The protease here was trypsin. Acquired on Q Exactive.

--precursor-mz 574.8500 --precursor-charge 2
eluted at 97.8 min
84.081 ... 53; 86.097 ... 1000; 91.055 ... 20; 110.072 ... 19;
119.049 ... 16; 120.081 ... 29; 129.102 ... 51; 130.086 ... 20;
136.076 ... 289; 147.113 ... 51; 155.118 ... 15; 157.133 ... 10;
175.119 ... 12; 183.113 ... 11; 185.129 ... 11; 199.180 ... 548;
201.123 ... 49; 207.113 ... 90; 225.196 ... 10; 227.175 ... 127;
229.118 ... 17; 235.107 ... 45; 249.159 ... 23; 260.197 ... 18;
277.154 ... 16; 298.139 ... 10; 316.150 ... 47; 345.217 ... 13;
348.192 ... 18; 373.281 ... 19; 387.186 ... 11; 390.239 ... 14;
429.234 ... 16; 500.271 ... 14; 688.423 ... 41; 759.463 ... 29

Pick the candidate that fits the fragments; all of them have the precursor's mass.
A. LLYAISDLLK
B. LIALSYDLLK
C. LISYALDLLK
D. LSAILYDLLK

The answer is A, LLYAISDLLK. Matched b and y ions per candidate: 7 for A, 4 for B, 4 for C and 4 for D.

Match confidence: 0.99
Assigned peaks: {"84.081": "imm. K-NH3", "86.097": "imm. L/I", "129.102": "y1-H2O", "130.086": "y1-NH3", "136.076": "imm. Y", "147.113": "y1", "157.133": "AI-CO internal", "183.113": "IS-H2O internal", "185.129": "AI internal", "199.180": "a2", "201.123": "IS internal", "207.113": "YA-CO internal", "227.175": "b2", "229.118": "DL internal", "235.107": "YA internal", "249.159": "LY-CO internal", "260.197": "y2", "277.154": "LY internal", "298.139": "ISD-H2O internal", "316.150": "ISD internal", "348.192": "LYA internal", "373.281": "y3", "387.186": "AISD internal", "390.239": "b3", "429.234": "ISDL internal", "688.423": "y6", "759.463": "y7"}